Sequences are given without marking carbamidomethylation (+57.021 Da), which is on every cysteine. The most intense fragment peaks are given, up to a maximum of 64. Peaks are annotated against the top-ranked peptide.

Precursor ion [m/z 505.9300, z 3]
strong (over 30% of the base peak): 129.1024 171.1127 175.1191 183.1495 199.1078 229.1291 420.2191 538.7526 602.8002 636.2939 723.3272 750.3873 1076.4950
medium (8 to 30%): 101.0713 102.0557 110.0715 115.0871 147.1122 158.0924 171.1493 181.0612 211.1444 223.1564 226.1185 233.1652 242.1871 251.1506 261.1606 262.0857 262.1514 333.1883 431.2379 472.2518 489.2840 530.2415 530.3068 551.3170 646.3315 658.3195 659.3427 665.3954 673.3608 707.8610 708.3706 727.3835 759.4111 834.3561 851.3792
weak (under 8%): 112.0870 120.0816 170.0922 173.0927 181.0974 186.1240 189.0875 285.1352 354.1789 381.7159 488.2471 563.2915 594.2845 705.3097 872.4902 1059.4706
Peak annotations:
175.1191 y_1 +R
262.1514 y_2 +S
333.1883 y_3 +A
420.2191 y_4 +S
636.2939 y_6 +ES
723.3272 y_7 +S
851.3792 y_8 +Q
1076.4950 y_10 +PQ
538.7526 y_10 2+
602.8002 y_11 2+ +K
659.3427 y_12 2+ +I
199.1078 b_2 +TP
665.3954 b_6
158.0924 y_1-NH3
705.3097 y_7-H2O
834.3561 y_8-NH3
1059.4706 y_10-NH3
530.2415 y_10-NH3 2+
594.2845 y_11-NH3 2+
181.0974 b_2-H2O
171.1127 a_2
183.1495 internal-PI-CO
211.1444 internal-PI
226.1185 internal-PQ
242.1871 internal-IK
354.1789 internal-PQQ
101.0713 imm Q
102.0557 imm E
112.0870 imm R-NH3
Best match: TPIKPQQSESSASR (prob. 99%)
Modifications: none
Calculated mass: 1514.7689 Da
Mass error: -0.5 ppm
Bond coverage: 10 of 13
Protein: HEAT repeat-containing protein 6 (HEATR6, Q6AI08)
Taxon: Homo sapiens
Measured neutral mass: 1514.768 Da
Residues the ladder does not order: T1-P2, P5-Q6, E9-S10

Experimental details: The sample was taken from Homo sapiens. The sample: strain: MCF7; material: cell line. Proteins were digested with trypsin. Fragment ions were generated by HCD.